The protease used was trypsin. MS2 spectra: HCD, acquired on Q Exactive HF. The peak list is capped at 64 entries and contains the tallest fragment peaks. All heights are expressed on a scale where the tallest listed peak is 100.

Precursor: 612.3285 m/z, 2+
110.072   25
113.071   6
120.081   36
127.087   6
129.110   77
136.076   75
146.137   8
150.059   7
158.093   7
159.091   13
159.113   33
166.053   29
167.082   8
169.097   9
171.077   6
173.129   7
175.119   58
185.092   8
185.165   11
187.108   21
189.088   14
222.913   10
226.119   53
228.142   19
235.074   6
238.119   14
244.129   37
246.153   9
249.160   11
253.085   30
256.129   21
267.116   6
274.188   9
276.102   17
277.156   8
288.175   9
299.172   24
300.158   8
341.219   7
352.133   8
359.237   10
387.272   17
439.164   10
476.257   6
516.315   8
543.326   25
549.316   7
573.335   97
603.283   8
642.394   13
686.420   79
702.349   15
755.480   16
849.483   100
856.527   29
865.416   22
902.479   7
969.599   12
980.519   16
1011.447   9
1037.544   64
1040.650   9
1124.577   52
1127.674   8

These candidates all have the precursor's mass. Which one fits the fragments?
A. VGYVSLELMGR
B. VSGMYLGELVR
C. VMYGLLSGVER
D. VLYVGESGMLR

Option B. Looking at matched b and y ions, we get 3 for A, 12 for B, 2 for C and 3 for D.

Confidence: 0.99
Identified fragments:
136.076: immonium Y
158.093: y1-NH3
159.113: a2
169.097: b2-H2O
175.119: y1
187.108: b2
226.119: b3-H2O
244.129: b3
249.160: YL-CO internal
274.188: y2
276.102: SGM internal
277.156: YL internal
300.158: LGE internal
352.133: GMY internal
387.272: y3
439.164: SGMY internal
516.315: y4
573.335: y5
686.420: y6
849.483: y7
980.519: y8
1037.544: y9
1124.577: y10